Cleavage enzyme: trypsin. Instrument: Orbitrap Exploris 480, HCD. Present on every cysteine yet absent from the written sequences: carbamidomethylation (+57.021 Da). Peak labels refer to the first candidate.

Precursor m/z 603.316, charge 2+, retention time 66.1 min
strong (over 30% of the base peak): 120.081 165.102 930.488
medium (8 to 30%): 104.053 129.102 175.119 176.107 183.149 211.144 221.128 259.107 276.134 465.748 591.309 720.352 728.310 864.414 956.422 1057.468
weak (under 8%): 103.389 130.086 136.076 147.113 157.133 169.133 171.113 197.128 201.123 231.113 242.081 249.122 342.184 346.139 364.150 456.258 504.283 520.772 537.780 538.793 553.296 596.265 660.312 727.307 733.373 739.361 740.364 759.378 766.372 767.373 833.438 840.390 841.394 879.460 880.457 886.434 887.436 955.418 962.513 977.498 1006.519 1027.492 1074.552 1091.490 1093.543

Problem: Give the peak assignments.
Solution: 120.081 imm. F, 175.119 y1, 183.149 internal-PI-CO, 201.123 internal-SL, 211.144 internal-PI, 259.107 b2-NH3, 276.134 b2, 465.748 y8++, 504.283 y4, 520.772 y9-H2O++, 591.309 y5, 720.352 y6, 833.438 y7, 930.488 y8

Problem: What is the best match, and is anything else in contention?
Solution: FQPIESLTDR (highly likely)
Another precursor seems to contribute: FTDLMEYER, 2+, precursor 602.27. Ions: 249.122 b2, 364.150 b3, 596.265 y4, 727.307 y5, 840.390 y6, 955.418 y7